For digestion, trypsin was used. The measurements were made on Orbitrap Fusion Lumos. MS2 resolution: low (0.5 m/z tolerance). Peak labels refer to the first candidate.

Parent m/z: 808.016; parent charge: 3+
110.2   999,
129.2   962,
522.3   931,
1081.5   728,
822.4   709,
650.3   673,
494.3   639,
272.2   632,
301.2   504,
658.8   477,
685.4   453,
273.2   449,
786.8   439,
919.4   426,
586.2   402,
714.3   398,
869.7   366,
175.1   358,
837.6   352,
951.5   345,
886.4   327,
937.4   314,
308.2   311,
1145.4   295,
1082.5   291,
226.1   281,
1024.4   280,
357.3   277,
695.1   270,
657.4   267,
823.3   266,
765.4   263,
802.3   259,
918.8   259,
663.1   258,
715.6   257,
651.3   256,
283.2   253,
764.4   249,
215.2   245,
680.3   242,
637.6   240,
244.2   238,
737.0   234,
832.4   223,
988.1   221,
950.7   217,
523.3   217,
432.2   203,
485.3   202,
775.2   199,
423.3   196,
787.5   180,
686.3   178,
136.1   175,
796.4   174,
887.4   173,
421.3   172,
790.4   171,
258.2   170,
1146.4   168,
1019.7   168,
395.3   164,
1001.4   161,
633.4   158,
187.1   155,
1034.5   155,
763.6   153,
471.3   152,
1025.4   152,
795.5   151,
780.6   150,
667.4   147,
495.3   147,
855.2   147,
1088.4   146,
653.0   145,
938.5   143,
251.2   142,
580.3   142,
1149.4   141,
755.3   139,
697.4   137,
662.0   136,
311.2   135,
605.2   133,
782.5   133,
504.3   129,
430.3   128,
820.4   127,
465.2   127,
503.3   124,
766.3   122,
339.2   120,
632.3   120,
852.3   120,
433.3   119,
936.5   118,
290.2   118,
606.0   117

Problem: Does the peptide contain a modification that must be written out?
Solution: Yes. Modification list: oxidation on M20.

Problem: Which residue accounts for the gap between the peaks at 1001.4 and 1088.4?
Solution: Delta = 87.0; match: serine (S) (residue mass 87.0).

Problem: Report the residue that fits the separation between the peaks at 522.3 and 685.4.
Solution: Gap: 163.1 | Match: tyrosine (Y) | Residue mass: 163.1

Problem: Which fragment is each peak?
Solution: Imm-H = 110.2 | b5 = 522.3 | b3 = 272.2 | b12-H2O++ = 658.8 | b6 = 685.4 | b8 = 919.4 | y4 = 586.2 | y5 = 714.3 | y15++ = 869.7 | y1 = 175.1 | y7 = 886.4 | y10 = 1145.4 | parent-H2O+++ = 802.3 | b2 = 215.2 | a3 = 244.2 | b7 = 832.4 | b5 isotope = 523.3 | y3 = 485.3 | b6 isotope = 686.3 | Imm-Y = 136.1 | y7 isotope = 887.4 | y10 isotope = 1146.4 | y17++ = 1019.7 | y8 = 1001.4 | a2 = 187.1 | b9 = 1034.5 | y9 = 1088.4 | b10 = 1149.4

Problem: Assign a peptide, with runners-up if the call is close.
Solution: VDGLHYFSDDKGSDGDQTYM(ox)R
Confidence: almost certain, 99%

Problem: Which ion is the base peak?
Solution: Assignment for m/z 110.2: Imm-H, i.e. the immonium ion of histidine.